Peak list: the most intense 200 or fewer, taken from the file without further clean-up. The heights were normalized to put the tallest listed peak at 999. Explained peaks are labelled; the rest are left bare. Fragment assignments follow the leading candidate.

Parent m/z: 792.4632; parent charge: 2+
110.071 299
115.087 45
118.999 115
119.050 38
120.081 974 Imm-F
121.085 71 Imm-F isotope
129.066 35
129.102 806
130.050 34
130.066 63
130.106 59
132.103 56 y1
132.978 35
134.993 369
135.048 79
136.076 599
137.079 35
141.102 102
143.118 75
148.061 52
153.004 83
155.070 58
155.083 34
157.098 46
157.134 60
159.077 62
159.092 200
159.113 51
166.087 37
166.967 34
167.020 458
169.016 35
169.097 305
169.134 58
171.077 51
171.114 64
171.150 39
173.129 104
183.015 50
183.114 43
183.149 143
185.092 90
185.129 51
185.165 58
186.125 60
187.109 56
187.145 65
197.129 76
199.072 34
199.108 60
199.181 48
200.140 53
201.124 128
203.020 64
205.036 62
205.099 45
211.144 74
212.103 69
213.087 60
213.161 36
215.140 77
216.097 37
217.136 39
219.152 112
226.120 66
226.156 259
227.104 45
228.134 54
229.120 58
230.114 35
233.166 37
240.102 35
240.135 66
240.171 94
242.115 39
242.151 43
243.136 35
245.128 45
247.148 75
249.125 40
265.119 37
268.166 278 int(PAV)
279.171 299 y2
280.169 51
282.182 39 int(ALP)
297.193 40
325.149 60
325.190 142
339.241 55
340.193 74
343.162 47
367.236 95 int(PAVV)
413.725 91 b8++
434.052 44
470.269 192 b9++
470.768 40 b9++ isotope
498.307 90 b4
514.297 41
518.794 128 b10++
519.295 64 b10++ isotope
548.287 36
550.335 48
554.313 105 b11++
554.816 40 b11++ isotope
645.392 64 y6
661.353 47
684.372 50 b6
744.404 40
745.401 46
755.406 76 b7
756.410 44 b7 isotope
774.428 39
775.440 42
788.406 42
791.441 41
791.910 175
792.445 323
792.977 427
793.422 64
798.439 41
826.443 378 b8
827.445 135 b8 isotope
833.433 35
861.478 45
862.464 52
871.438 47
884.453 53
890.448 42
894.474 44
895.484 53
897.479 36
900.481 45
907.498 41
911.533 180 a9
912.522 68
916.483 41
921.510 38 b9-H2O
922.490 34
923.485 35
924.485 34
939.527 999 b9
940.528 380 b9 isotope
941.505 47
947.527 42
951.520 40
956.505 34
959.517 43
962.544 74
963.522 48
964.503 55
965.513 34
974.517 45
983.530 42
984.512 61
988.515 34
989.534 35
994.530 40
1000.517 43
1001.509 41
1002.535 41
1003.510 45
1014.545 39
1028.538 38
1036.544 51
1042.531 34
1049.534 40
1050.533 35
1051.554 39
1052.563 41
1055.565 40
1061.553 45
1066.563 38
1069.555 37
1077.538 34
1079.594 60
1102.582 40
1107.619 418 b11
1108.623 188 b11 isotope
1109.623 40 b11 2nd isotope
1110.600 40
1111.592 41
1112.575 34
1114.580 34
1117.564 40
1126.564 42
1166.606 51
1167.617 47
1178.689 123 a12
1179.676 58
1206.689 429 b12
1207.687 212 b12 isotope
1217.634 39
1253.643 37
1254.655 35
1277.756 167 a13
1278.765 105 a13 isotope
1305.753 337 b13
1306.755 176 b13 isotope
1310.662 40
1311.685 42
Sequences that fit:
1. RLLDGEAALPAVVFL: near certain, 99%
Molecular formula: C74H122N18O20 | Precursor mass error: +2.3 ppm | Explained intensity: 37% | Protein's organism: Homo sapiens | Measured neutral mass: 1582.912 Da | Order taken from the database: R1-D4, G5-E6

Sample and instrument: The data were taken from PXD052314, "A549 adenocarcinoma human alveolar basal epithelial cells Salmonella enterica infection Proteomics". Species listed for the study: Escherichia coli and Homo sapiens. Recorded for this sample: strain: A549; material: cells. Which protease was used? None; the peptides were measured undigested. Acquisition: HCD on Orbitrap Exploris 480.